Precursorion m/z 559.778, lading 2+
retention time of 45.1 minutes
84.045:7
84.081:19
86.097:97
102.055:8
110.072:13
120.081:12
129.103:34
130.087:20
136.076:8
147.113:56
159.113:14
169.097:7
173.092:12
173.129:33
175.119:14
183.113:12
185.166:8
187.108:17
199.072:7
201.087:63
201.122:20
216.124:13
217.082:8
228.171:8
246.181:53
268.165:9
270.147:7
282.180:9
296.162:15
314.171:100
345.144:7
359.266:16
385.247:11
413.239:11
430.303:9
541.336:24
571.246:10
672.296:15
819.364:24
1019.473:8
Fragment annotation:
147.113  y1
571.246  y5
672.296  y6
819.364  y7
1019.473  y9
187.108  b2
129.103  y1-H2O
130.087  y1-NH3
169.097  b2-H2O
282.180  b3-H2O
159.113  a2
84.081  imm K-NH3
86.097  imm L/I
110.072  imm H
120.081  imm F
Top hit: VSIFTGHDDK - 99%
Formula: C49H75N13O17; Calculated mass: 1117.5404 Da; Matched intensity: 42%; Bond coverage: 6 of 9; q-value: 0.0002; Protein match: CUB_2 domain-containing protein (B0024.4, Q17420); Position in protein: 265-274; Protein's organism: Caenorhabditis elegans

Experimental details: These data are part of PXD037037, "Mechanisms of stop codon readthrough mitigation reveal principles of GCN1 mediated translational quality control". The study's record names Caenorhabditis elegans and Homo sapiens. Peptides were produced with trypsin as the protease. Acquisition details: instrument Q Exactive HF, fragmentation HCD.